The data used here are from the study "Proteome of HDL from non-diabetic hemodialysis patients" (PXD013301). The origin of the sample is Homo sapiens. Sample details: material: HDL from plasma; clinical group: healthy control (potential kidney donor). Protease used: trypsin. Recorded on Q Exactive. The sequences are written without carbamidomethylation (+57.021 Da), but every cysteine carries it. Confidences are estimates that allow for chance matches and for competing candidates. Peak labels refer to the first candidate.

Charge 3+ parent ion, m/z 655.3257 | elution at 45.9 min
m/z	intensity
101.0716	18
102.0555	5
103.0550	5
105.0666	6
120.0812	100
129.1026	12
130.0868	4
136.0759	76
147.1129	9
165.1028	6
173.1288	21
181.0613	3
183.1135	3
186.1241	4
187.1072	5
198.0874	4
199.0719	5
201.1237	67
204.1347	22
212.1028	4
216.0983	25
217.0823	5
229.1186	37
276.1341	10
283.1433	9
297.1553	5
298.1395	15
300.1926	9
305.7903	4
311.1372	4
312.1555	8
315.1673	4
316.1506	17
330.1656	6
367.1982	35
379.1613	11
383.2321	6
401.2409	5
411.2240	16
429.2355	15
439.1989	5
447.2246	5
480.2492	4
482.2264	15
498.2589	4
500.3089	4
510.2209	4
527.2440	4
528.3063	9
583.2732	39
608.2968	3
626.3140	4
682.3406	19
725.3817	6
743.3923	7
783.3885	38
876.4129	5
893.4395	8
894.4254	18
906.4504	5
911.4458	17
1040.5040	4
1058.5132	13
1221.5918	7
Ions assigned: 147.1129 is y1 +K, 204.1347 is y2 +G, 367.1982 is y3 +Y, 482.2264 is y4 +D, 583.2732 is y5 +T, 682.3406 is y6 +V, 783.3885 is y7 +T, 911.4458 is y8 +Q, 1058.5132 is y9 +F, 229.1186 is b2 +VE, 316.1506 is b3 +S, 429.2355 is b4 +L, 528.3063 is b5 +V, 743.3923 is b7 +SQ, 906.4504 is b8 +Y, 129.1026 is y1-H2O, 130.0868 is y1-NH3, 186.1241 is y2-H2O, 187.1072 is y2-NH3, 893.4395 is y8-H2O, 894.4254 is y8-NH3, 447.2246 is y8-H2O²⁺, 1040.5040 is y9-H2O, 298.1395 is b3-H2O, 411.2240 is b4-H2O, 725.3817 is b7-H2O, 201.1237 is a2, 401.2409 is a4, 500.3089 is a5, 198.0874 is internal SQ-H2O, 199.0719 is internal ES-H2O, 216.0983 is internal SQ, 217.0823 is internal ES, 276.1341 is internal FQ, 283.1433 is internal YF-CO, 297.1553 is internal VSQ-H2O, 300.1926 is internal SLV, 311.1372 is internal YF, 312.1555 is internal ESL-H2O, 315.1673 is internal VSQ, 330.1656 is internal ESL, 379.1613 is internal SQY, 439.1989 is internal QYF, 101.0716 is immonium Q, 102.0555 is immonium E, 120.0812 is immonium F, 136.0759 is immonium Y
Rank 1: VESLVSQYFQTVTDYGK
Probability: 0.99
Error: -1.1 ppm
Share of listed intensity explained: 89%
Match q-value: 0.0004
Protein match: Apolipoprotein A-II (APOA2, P02652)
Protein positions: 30-46
Taxon: Homo sapiens
Specificity: one end was not made by the enzyme
Residues the ladder does not order: V1-E2, S6-Q7